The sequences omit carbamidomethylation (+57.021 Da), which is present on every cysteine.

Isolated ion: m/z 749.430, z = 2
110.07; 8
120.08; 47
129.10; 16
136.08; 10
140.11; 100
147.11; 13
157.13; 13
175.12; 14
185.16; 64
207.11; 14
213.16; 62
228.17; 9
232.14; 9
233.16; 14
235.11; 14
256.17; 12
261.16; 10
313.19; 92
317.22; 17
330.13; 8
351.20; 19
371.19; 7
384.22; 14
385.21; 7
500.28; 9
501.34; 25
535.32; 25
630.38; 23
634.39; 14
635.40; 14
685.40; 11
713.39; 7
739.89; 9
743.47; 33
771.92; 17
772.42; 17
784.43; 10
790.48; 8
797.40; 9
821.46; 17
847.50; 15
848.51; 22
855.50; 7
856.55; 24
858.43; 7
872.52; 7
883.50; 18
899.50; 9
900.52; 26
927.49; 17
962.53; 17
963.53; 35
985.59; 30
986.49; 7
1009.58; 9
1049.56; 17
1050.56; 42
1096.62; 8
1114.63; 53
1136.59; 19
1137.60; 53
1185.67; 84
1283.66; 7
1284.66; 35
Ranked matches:
1. GAK[Propionyl]AEEILEK[Propionyl]GLK [90%]
Theoretical neutral mass: 1496.8450 Da; Backbone bonds with an ion: 10 of 12; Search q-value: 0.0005; Protein match: Large ribosomal subunit protein uL5 (RPL11, P62913); Position in protein: 76-88; Order taken from the database: G1-A2, G11-L12
Matched peaks:
110.07; 8 none
120.08; 47 none
129.10; 16 y1-H2O
136.08; 10 none
140.11; 100 none
147.11; 13 y1
157.13; 13 none
175.12; 14 none
185.16; 64 none
207.11; 14 none
213.16; 62 none
228.17; 9 none
232.14; 9 none
233.16; 14 none
235.11; 14 none
256.17; 12 none
261.16; 10 none
313.19; 92 b3
317.22; 17 y3
330.13; 8 internal AEE
351.20; 19 none
371.19; 7 internal EK[Propionyl]G
384.22; 14 b4
385.21; 7 internal K[Propionyl]AE
500.28; 9 none
501.34; 25 y4
535.32; 25 none
630.38; 23 y5
634.39; 14 none
635.40; 14 none
685.40; 11 y11(2+)
713.39; 7 none
739.89; 9 none
743.47; 33 y6
771.92; 17 none
772.42; 17 none
784.43; 10 none
790.48; 8 none
797.40; 9 none
821.46; 17 none
847.50; 15 none
848.51; 22 none
855.50; 7 none
856.55; 24 y7
858.43; 7 none
872.52; 7 none
883.50; 18 none
899.50; 9 none
900.52; 26 none
927.49; 17 none
962.53; 17 none
963.53; 35 none
985.59; 30 y8
986.49; 7 none
1009.58; 9 none
1049.56; 17 none
1050.56; 42 none
1096.62; 8 y9-H2O
1114.63; 53 y9
1136.59; 19 none
1137.60; 53 none
1185.67; 84 y10
1283.66; 7 none
1284.66; 35 none

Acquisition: Species in the dataset: Escherichia coli and Homo sapiens. Sample conditions: strain: A549; material: cells; treatment: 4% formaldehyde fixation; dose: 1 mM labeling reagent; time: 30 min labeling; medium: Ham's F-12K with 10% FBS. The enzyme used for digestion was trypsin. Recorded with HCD fragmentation (instrument: Orbitrap Eclipse).